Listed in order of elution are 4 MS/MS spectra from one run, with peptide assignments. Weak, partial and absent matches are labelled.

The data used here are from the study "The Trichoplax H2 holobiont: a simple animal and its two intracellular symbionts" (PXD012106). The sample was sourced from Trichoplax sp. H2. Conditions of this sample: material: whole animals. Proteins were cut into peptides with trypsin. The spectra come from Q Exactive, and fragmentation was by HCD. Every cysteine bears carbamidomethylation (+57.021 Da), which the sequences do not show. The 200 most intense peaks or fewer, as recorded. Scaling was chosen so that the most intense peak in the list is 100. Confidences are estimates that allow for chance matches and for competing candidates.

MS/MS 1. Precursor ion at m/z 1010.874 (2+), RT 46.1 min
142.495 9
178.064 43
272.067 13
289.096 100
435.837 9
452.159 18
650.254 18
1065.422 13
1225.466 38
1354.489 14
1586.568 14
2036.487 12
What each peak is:
  289.096 b2
  1225.466 y10
  452.159 b3
  650.254 y5
  1354.489 y11
  272.067 b2-17
  1065.422 y9
First choice: CQYTNECETNADCNNK
ID confidence: 90%
PTMs: only the fixed ones
Protein: DOMON domain-containing protein (TRIADDRAFT_64351, B3SB41)

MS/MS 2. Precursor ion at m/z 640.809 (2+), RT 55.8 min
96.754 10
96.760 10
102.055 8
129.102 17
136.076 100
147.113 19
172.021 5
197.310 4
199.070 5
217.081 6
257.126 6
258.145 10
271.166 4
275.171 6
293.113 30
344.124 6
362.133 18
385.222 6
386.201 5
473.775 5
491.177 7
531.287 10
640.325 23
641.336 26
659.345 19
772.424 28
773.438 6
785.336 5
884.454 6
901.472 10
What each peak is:
  136.076 imm Y
  293.113 internal YE
  772.424 y6
  659.345 y5
  147.113 y1
  362.133 b3-18
  129.102 y1-18
  258.145 y2-17
  901.472 y7
  531.287 y4
  102.055 a1
  491.177 b4-18
  275.171 y2
  217.081 b2
  257.126 internal QQ
  386.201 y3-17
  199.070 b2-18
First choice: ESYELQQQQK
ID confidence: 99%
PTMs: none
Protein: RRM domain-containing protein (TRIADDRAFT_56865, B3RWT0)

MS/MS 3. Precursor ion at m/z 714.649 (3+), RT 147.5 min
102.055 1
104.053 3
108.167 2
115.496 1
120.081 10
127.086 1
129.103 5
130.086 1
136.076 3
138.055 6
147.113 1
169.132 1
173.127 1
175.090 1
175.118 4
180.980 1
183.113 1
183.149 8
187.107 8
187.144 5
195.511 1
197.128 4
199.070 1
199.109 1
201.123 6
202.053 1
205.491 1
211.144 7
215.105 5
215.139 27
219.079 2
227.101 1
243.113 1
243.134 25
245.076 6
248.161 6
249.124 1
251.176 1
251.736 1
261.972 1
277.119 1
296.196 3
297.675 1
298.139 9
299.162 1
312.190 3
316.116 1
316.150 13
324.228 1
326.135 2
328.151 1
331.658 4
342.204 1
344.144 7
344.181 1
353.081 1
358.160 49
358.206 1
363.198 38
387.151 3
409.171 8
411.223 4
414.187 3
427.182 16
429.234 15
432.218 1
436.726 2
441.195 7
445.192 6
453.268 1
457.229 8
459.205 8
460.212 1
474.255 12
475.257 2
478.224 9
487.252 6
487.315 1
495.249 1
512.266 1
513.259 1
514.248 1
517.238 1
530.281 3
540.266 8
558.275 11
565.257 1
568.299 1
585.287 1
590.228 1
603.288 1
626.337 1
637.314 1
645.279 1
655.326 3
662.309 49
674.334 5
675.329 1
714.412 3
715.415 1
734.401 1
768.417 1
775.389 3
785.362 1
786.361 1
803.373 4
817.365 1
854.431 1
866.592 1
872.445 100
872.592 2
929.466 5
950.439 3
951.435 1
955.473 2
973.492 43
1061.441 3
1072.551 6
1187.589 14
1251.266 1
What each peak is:
  474.255 y4
  120.081 imm F
  457.229 y4-17
  248.161 y2
  674.334 y6
  129.103 y1-18
  803.373 y7
  104.053 imm M
  950.439 y8
  1061.441 b9
  475.257 y4 isotope
  219.079 b2
  585.287 y5-18
  603.288 y5
  147.113 y1
  102.055 imm E
  785.362 y7-18
  951.435 y8 isotope
  786.361 y7-18 isotope
  590.228 b5
  130.086 y1-17
First choice: AM(ox)NQEKDLDMFEAEPETK
ID confidence: 60%
Other candidates: AMNQEKDLDM(ox)FEAEPETK (prob. 30%)
Protein: Retinol dehydrogenase 8 (TRIADDRAFT_63470, B3RJC7)
Looks chimeric with: IEDVTPIPSDSTR/2 at m/z 715.36, with y1 175.118, b2 243.134, b3 358.160, y3 363.198, y4 478.224, b5 558.275, y5 565.257, b6 655.326, y6 662.309, b7 768.417, y7 775.389, y8 872.445, y9 973.492, y11 1187.589

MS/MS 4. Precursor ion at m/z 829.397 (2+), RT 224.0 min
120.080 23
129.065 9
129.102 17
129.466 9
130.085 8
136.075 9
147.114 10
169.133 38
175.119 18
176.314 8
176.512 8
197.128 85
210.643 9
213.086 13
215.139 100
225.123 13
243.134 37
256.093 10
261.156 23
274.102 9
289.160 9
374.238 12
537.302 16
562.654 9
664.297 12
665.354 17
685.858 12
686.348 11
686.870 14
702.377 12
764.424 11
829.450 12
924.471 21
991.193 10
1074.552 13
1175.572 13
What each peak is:
  215.139 a2
  243.134 b2
  261.156 y2
  120.080 imm F
  924.471 y7
  665.354 y5
  129.102 y1-18
  537.302 y4
  225.123 b2-18
  374.238 y3
  664.297 y11-17^2
  764.424 y6
  147.114 y1
  256.093 internal ADS-18
  136.075 imm Y
  274.102 internal ADS
  130.085 y1-17
First choice: EIADSAFCVQYLNK
ID confidence: 99%
PTMs: only the fixed ones
Protein: GST N-terminal domain-containing protein (TRIADDRAFT_28706, B3S446)